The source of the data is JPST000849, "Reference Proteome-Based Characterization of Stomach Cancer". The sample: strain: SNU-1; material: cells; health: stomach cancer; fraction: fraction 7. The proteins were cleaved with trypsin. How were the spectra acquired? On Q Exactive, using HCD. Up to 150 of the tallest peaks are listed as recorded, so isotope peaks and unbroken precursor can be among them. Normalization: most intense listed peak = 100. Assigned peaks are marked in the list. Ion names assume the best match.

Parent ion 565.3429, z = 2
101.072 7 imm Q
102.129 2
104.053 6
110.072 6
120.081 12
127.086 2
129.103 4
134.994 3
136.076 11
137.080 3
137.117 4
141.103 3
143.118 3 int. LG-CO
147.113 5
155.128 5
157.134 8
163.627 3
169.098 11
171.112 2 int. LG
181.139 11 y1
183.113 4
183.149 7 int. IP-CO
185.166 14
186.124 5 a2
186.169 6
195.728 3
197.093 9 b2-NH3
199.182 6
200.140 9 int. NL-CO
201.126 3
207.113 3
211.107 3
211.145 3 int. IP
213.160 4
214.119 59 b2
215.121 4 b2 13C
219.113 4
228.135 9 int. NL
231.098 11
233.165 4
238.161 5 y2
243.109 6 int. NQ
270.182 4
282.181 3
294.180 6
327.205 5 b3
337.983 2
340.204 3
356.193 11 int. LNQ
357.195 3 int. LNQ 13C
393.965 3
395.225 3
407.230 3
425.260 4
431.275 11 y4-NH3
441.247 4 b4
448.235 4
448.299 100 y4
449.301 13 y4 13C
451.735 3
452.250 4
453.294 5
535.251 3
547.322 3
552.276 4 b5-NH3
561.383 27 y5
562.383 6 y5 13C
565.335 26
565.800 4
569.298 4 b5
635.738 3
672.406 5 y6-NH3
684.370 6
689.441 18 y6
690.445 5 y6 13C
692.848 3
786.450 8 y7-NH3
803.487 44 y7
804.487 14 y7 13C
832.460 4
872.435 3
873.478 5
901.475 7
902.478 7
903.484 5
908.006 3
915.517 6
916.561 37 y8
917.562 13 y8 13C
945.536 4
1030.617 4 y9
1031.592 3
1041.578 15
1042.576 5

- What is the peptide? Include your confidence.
  1. VNLNQIPLGR(+6) (near certain, 99%)

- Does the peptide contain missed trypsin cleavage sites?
  Zero.